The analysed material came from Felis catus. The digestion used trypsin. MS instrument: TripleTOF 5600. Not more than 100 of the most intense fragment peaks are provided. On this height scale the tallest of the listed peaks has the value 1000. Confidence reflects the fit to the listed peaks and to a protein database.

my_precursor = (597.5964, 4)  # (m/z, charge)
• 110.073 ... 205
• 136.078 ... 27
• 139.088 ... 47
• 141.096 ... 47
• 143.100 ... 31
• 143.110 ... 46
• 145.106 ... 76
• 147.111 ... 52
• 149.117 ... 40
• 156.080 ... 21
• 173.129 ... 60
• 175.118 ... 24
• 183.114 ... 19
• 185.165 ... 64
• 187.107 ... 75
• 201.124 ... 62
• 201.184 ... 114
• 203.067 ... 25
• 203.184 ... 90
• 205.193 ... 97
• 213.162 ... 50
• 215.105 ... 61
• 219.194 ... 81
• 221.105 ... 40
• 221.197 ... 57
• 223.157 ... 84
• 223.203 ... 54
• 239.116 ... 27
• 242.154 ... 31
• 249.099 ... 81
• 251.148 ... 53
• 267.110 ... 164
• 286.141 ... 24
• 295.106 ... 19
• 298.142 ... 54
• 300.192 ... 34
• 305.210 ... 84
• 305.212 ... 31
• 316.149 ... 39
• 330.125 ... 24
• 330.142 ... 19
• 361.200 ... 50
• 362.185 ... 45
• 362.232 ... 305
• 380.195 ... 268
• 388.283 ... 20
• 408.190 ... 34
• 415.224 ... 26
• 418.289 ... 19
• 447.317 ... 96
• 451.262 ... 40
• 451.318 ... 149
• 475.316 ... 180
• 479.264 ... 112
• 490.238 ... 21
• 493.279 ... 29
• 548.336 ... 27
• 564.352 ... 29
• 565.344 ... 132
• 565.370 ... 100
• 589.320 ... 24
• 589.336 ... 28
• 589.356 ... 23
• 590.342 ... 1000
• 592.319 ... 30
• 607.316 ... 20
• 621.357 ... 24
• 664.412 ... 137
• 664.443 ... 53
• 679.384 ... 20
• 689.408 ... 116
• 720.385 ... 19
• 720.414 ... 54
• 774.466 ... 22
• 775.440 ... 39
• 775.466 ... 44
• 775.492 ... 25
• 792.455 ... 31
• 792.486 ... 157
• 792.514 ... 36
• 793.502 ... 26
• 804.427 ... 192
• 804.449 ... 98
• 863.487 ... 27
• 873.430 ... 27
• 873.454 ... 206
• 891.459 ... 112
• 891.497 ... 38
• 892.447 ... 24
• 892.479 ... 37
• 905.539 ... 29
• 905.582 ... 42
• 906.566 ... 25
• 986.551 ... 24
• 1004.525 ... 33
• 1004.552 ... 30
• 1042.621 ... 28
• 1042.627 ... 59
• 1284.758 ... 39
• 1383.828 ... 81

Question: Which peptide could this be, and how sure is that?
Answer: [iTRAQ8plex]-GLDVDSLVIEHIQVNK[iTRAQ8plex], 99%

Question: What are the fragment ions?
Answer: {"immonium H": 110.07, "int SL-CO": 173.13, "int SL-H2O": 183.11, "int SL": 201.12, "int DS": 203.07, "int HI-CO": 223.16, "int EH-H2O": 249.10, "int HI": 251.15, "int EH": 267.11, "int SLV": 300.19, "tag ion": 305.21, "int DSL": 316.15, "b1": 362.23, "a2": 447.32, "y1": 451.32, "b2": 475.32, "int IEHI": 493.28, "y2-NH3": 548.34, "y2": 565.37, "b3": 590.34, "b4": 689.41, "y4-NH3": 775.47, "y4": 792.49, "b5": 804.45, "b6-H2O": 873.45, "b6": 891.46, "y5": 905.58, "b7-H2O": 986.55, "b7": 1004.55, "y6": 1042.63, "y8": 1284.76, "y9": 1383.83}

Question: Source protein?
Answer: Large ribosomal subunit protein uL22 (RPL17, Q5XTY7), residues 106 to 121; number of other genes with the same peptide: 3.